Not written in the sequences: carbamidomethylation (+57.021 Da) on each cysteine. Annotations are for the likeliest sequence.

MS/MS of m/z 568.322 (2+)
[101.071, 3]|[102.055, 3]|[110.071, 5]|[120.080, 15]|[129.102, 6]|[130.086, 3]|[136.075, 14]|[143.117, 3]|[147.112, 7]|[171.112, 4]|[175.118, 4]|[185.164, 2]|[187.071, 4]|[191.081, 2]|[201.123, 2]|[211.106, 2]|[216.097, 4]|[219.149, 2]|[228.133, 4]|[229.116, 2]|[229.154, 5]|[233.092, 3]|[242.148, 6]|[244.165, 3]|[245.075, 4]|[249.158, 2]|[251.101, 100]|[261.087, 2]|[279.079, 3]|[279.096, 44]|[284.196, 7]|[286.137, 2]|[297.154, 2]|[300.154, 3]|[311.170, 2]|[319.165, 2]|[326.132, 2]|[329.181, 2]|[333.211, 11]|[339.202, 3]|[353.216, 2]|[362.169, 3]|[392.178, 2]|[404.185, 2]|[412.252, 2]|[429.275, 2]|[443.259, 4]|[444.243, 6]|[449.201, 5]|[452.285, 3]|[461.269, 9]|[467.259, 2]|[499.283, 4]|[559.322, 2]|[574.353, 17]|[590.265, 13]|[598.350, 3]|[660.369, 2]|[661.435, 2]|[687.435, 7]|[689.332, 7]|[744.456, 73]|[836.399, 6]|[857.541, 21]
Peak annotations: y1 147.112; y3 333.211; y4 461.269; y5 574.353; y6 687.435; y7 744.456; y8 857.541; y8^2 429.275; b2 279.096; b3 392.178; b4 449.201; y1-H2O 129.102; y1-NH3 130.086; y2-NH3 229.154; y4-H2O 443.259; y4-NH3 444.243; b2-H2O 261.087; a2 251.101; int. IG-CO 143.117; int. IG 171.112; int. QS 216.097; int. IQ 242.148; int. IGL 284.196; int. IQS-H2O 311.170; int. IQS 329.181; int. GLIQ 412.252; imm. Q 101.071; imm. Y 136.075
Candidate: DYIGLIQSVK
Match probability: 99%
Also possible: none close
Formula: C52H86N12O16
Calculated mass: 1134.6285 Da
Bond coverage: 7 of 9
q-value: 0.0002
Protein: Sorting nexin-2 (LOC116297462, A0A6P8IA27)
Location: 369-378
Measured neutral mass: 1134.629 Da

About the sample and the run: Sample from Actinia fragacea. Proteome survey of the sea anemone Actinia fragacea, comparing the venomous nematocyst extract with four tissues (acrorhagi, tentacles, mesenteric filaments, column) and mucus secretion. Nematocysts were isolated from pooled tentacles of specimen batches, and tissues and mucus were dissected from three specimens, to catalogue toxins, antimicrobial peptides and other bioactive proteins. For digestion, trypsin was used. Acquisition was done on Q Exactive HF.